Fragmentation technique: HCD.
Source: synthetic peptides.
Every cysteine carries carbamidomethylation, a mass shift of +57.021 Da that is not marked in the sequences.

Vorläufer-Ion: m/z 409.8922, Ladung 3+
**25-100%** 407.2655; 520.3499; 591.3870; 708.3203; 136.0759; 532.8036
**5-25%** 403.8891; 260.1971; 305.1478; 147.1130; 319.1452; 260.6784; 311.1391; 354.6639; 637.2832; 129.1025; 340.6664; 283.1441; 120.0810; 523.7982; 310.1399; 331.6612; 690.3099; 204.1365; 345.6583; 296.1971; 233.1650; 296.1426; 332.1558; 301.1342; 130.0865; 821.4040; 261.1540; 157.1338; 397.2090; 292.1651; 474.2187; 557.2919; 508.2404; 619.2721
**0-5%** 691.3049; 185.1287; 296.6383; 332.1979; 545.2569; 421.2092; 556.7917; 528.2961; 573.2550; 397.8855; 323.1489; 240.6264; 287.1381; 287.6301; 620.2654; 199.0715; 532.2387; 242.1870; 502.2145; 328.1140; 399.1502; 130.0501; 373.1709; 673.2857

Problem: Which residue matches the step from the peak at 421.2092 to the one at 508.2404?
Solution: The gap equals 87.0312 and corresponds to serine (S), which has a residue mass of 87.0320.

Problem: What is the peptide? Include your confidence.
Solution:
1. YKESEALFLK, 99%

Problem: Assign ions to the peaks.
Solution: 147.1130 (y1) | 260.1971 (y2) | 407.2655 (y3) | 204.1365 (y3(2+)) | 520.3499 (y4) | 260.6784 (y4(2+)) | 591.3870 (y5) | 296.1971 (y5(2+)) | 532.8036 (y9(2+)) | 292.1651 (b2) | 421.2092 (b3) | 508.2404 (b4) | 637.2832 (b5) | 319.1452 (b5(2+)) | 708.3203 (b6) | 354.6639 (b6(2+)) | 821.4040 (b7) | 129.1025 (y1-18) | 130.0865 (y1-17) | 242.1870 (y2-18) | 523.7982 (y9-18(2+)) | 619.2721 (b5-18) | 310.1399 (b5-18(2+)) | 690.3099 (b6-18) | 345.6583 (b6-18(2+)) | 403.8891 (precursor-18(3+)) | 157.1338 (int. AL-28) | 185.1287 (int. AL) | 332.1979 (int. ALF) | 474.2187 (int. KESE) | 120.0810 (immonium F) | 136.0759 (immonium Y)